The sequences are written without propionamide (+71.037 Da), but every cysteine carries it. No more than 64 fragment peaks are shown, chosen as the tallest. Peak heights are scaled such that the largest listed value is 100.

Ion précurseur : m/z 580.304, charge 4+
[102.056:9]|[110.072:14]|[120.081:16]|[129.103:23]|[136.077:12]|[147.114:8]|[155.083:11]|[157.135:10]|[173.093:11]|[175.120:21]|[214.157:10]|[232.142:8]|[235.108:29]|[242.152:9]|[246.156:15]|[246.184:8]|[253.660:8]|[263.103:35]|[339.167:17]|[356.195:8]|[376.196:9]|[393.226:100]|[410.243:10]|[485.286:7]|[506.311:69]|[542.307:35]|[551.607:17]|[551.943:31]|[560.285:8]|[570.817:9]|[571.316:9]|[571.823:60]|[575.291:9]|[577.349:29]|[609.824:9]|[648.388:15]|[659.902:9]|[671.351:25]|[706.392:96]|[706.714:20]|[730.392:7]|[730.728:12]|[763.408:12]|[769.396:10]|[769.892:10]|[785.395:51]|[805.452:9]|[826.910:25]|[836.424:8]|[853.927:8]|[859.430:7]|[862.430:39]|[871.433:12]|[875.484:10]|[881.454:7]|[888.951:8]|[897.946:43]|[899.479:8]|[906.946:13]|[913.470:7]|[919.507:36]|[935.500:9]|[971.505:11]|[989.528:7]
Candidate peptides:
  EAGADRYLLKHETADAALFAR [99%]
Calculated monoisotopic mass: 2317.1815 Da
Matched intensity: 45%
Bond coverage: 10 of 20
Precursor neutral mass: 2317.187 Da
Order taken from the database: G3-E12, T13-A14
Assignments: 175.120 = y1, 246.156 = y2, 393.226 = y3, 506.311 = y4, 253.660 = y4++, 577.349 = y5, 648.388 = y6, 763.408 = y7, 935.500 = y9, 706.714 = y19+++, 730.392 = y20+++, 871.433 = b16++, 906.946 = b17++, 376.196 = y3-NH3, 971.505 = b9-H2O, 769.396 = b14-H2O++, 769.892 = b14-NH3++, 826.910 = b15-H2O++, 862.430 = b16-H2O++, 897.946 = b17-H2O++, 102.056 = a1, 173.093 = a2, 110.072 = H immonium, 120.081 = F immonium, 136.077 = Y immonium, 730.728 = y20+++ 13C
Another precursor seems to contribute: DFLNEGGPVGR/2 at m/z 580.79, with 232.142 = y2, 263.103 = b2, 485.286 = y5, 542.307 = y6, 671.351 = y7, 785.395 = y8

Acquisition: Sample source (organism): Desulfofundulus sp. TPOSR. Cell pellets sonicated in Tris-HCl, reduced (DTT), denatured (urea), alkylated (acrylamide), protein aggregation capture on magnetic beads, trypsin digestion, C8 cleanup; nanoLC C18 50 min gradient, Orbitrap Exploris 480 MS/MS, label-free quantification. The peptides result from digestion with trypsin. Spectra were acquired by HCD fragmentation; the instrument was Orbitrap Exploris 480.